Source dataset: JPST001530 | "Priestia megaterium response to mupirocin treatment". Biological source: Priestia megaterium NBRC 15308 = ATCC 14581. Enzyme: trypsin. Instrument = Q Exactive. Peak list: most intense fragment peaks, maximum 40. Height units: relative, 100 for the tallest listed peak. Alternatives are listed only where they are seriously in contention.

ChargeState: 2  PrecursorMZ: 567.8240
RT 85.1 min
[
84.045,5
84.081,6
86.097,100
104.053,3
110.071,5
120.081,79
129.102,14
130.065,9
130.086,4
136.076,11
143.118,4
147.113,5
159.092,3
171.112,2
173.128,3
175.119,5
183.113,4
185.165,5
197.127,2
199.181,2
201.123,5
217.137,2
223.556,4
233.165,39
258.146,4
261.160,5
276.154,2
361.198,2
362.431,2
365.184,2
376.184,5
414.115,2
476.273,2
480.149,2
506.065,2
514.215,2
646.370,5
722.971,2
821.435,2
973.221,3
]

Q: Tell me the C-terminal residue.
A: K (lysine).

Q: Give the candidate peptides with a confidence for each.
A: LFDLGLTVEK
How sure: confident

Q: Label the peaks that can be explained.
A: 86.097 imm. L/I | 120.081 imm. F | 233.165 a2 | 129.102 y1-H2O | 84.081 imm. K-NH3 | 147.113 y1 | 84.045 imm. E-H2O | 376.184 b3 | 201.123 internal TV | 646.370 y6 | 261.160 b2 | 258.146 y2-H2O | 143.118 internal LG-CO | 130.086 y1-NH3 | 183.113 internal TV-H2O | 173.128 internal TV-CO | 476.273 y4 | 171.112 internal LG | 276.154 y2